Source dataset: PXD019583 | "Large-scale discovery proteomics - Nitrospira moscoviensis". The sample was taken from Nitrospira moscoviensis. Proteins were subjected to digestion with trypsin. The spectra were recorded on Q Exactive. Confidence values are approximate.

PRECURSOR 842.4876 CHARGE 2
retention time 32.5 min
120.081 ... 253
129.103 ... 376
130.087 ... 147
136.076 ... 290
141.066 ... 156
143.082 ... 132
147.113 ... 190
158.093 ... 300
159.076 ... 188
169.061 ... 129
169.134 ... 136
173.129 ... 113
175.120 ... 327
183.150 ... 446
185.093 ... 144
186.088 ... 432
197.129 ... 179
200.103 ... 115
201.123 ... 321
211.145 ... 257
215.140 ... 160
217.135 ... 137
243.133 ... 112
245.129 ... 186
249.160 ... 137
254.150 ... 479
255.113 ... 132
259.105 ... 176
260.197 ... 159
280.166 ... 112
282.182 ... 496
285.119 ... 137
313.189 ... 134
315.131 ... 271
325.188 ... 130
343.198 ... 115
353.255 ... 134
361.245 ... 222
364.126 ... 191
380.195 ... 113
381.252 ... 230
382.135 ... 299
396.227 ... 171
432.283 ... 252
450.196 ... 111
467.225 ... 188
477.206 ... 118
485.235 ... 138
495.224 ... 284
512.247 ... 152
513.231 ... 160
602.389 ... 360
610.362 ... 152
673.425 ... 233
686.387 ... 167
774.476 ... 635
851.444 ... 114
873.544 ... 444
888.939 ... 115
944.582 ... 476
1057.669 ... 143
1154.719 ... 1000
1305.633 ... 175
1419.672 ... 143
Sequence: GTLSGNPLAVTAGLATLK
Estimated probability: 0.99
PTMs: none
Monoisotopic mass: 1682.9567 Da
Error: +2.4 ppm
Explained intensity: 49%
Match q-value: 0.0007
Organism: Nitrospira moscoviensis
Measured neutral mass: 1682.961 Da
Order not fixed by the main ion series: G1-T2, L3-N6, G13-L14
Interpreted peaks: y12 1154.719, y8 774.476, internal PLA 282.182, b3-H2O 254.150, y10 944.582, y9 873.544, y1-H2O 129.103, y6 602.389, y4 432.283, y7 673.425, internal PLAV 381.252, y3 361.245, y1 147.113, b2 159.076, internal SGN 259.105, internal NPLA 396.227, b6-NH3 513.231, y2 260.197, b2-H2O 141.066, b6-H2O 512.247, y1-NH3 130.087, y11 1057.669, internal AGLA 313.189, internal NPL 325.188, internal AVTA 343.198